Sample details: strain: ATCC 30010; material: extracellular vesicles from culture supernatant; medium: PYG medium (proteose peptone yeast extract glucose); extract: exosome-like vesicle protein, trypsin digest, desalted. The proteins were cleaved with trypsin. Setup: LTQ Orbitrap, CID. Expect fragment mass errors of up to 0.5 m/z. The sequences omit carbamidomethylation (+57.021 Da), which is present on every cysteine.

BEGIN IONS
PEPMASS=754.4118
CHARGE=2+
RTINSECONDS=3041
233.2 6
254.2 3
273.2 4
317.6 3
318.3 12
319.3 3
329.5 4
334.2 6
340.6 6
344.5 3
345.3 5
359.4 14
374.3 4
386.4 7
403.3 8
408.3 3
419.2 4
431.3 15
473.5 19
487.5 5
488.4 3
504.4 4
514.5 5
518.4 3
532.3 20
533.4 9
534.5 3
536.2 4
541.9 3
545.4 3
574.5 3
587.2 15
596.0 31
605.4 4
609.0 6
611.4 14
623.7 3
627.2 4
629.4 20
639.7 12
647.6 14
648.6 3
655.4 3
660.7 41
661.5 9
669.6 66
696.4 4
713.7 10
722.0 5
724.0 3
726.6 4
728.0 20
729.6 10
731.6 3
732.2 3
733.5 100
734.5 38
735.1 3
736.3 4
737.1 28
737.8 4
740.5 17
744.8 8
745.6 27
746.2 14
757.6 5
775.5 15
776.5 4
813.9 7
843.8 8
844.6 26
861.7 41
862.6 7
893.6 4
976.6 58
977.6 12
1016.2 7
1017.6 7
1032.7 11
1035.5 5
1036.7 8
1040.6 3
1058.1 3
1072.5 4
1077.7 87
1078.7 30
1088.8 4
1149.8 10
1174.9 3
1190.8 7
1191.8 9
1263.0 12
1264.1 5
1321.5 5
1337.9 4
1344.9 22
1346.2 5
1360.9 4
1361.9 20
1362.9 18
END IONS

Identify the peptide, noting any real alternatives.
GIFLTDQPYNLVK
How sure: confident, 99%

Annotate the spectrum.
359.4 = y3; 473.5 = y4; 733.5 = y6; 861.7 = y7; 976.6 = y8; 1077.7 = y9; 1190.8 = y10; 596.0 = y10^2; 1337.9 = y11; 669.6 = y11^2; 318.3 = b3; 431.3 = b4; 532.3 = b5; 647.6 = b6; 775.5 = b7; 1035.5 = b9; 1149.8 = b10; 1361.9 = b12; 660.7 = y11-H2O^2; 514.5 = b5-H2O; 629.4 = b6-H2O; 757.6 = b7-H2O; 1017.6 = b9-H2O; 1344.9 = b12-NH3; 403.3 = a4; 504.4 = a5; 844.6 = y7-NH3 or a8; 745.6 = precursor-H2O^2; 533.4 = b5 M+1; 648.6 = b6 M+1; 734.5 = y6 M+1; 776.5 = b7 M+1; 862.6 = y7 M+1; 977.6 = y8 M+1; 1078.7 = y9 M+1; 1362.9 = b12 M+1

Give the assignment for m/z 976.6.
m/z 976.6: y8, the last 8 residues (DQPYNLVK), charge 1+.